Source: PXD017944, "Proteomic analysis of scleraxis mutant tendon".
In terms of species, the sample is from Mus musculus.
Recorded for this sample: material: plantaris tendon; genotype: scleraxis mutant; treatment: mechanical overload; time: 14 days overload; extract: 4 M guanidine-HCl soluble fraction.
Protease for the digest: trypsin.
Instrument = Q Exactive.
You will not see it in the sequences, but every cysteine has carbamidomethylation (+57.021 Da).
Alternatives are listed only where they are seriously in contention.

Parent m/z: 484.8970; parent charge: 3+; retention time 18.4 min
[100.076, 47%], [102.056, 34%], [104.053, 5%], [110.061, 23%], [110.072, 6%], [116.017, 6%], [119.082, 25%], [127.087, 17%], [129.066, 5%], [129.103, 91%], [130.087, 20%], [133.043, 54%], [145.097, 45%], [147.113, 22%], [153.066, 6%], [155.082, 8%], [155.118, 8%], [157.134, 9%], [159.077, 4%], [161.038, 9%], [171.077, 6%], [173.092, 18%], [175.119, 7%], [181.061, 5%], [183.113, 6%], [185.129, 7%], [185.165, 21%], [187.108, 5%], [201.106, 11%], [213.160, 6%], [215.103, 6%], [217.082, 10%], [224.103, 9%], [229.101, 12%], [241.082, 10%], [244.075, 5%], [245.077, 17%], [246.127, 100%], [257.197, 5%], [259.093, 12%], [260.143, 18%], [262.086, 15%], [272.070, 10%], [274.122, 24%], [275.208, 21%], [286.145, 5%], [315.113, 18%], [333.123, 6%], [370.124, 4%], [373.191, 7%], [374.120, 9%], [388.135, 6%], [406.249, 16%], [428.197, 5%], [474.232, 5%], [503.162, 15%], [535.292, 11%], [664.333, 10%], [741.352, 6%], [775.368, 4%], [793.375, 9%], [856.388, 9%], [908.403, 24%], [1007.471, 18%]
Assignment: ATCLVDEEEMKK [near certain]
PTMs: only the fixed ones
Molecular formula: C59H101N15O23S2
Calculated monoisotopic mass: 1451.6636 Da
Source protein: Inter-alpha-trypsin inhibitor heavy chain H1 (Itih1, Q61702)
Protein positions: 535-546
Taxon: Mus musculus
Fragment assignments: 102.056 (immonium E); 104.053 (immonium M); 129.103 (y1-H2O); 130.087 (y1-NH3); 133.043 (immonium C(cam)); 145.097 (a2); 147.113 (y1); 155.082 (b2-H2O); 173.092 (b2); 257.197 (y2-H2O); 275.208 (y2); 315.113 (b3-H2O); 333.123 (b3); 370.124 (int. EEE-H2O); 373.191 (int. CLV); 374.120 (int. DEE); 388.135 (int. EEE); 406.249 (y3); 428.197 (b4-H2O); 503.162 (int. DEEE); 535.292 (y4); 664.333 (y5); 775.368 (y6-H2O); 793.375 (y6); 908.403 (y7); 1007.471 (y8)